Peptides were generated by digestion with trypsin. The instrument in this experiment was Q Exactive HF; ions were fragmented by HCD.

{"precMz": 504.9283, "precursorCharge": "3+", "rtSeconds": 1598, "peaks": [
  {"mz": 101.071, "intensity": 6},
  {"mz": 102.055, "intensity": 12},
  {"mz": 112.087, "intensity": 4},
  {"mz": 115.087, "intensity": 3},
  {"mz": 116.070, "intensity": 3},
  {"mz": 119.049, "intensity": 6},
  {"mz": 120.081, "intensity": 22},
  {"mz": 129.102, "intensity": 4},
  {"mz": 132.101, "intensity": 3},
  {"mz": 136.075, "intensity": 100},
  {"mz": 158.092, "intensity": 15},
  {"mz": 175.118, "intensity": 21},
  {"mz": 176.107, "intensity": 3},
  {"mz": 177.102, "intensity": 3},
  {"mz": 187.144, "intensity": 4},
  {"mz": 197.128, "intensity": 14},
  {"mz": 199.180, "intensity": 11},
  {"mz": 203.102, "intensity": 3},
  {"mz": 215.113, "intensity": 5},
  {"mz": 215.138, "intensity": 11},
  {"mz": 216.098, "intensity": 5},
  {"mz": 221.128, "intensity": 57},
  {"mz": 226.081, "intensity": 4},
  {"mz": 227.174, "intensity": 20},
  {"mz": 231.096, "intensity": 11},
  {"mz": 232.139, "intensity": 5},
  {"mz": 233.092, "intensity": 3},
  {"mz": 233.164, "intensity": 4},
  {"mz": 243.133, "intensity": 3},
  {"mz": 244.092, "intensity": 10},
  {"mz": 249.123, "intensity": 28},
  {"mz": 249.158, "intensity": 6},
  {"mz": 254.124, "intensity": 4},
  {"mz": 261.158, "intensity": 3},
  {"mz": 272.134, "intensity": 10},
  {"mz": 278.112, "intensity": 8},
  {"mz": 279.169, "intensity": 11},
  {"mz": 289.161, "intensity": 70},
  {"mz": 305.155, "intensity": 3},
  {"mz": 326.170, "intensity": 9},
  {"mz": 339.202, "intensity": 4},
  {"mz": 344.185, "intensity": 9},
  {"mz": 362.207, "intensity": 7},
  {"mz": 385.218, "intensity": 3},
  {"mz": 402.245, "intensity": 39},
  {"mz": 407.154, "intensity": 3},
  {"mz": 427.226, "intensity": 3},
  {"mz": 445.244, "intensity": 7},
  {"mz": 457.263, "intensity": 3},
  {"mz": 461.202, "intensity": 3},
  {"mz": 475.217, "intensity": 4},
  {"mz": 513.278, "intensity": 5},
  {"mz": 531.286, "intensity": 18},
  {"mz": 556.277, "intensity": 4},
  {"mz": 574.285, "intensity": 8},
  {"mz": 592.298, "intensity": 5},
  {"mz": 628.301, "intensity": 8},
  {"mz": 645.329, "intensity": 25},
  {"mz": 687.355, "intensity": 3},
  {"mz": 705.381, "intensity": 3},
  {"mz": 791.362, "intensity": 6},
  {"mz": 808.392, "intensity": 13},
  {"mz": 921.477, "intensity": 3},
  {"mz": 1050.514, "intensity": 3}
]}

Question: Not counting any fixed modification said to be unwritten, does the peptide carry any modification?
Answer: No reportable modification.

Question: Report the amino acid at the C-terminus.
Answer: Arginine (R)

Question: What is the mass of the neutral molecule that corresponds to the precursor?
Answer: Neutral mass = 3 × (m/z − 1.00728) = 1511.763 Da.

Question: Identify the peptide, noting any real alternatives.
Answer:
- TFLTEIYNEIGGR, probability 0.99

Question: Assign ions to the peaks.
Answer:
| m/z | ion |
|---|---|
| 136.075 | Imm-Y |
| 289.161 | y3 |
| 221.128 | a2 |
| 402.245 | y4 |
| 249.123 | b2 |
| 645.329 | y6 |
| 120.081 | Imm-F |
| 175.118 | y1 |
| 531.286 | y5 |
| 158.092 | y1-NH3 |
| 197.128 | int. LT-H2O |
| 808.392 | y7 |
| 102.055 | Imm-E |
| 215.138 | int. LT |
| 231.096 | int. TE |
| 272.134 | y3-NH3 |
| 244.092 | int. NE |
| 574.285 | b5-H2O |
| 628.301 | y6-NH3 |
| 278.112 | int. YN |
| 362.207 | b3 |
| 445.244 | b4-H2O |
| 791.362 | y7-NH3 |
| 592.298 | b5 |
| 216.098 | int. NE-CO |
| 215.113 | y2-NH3 |
| 232.139 | y2 |
| 513.278 | y5-H2O |
| 226.081 | int. NE-H2O |
| 187.144 | int. LT-CO |
| 233.164 | int. FL-CO |
| 112.087 | Imm-R-NH3 |
| 203.102 | int. TE-CO |
| 385.218 | y4-NH3 |
| 243.133 | int. EI |
| 705.381 | b6 |
| 407.154 | int. YNE |
| 1050.514 | y9 |
| 457.263 | int. LTEI |
| 921.477 | y8 |
| 261.158 | int. FL |

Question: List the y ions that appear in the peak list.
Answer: y1, y2, y3, y4, y5, y6, y7, y8 and y9.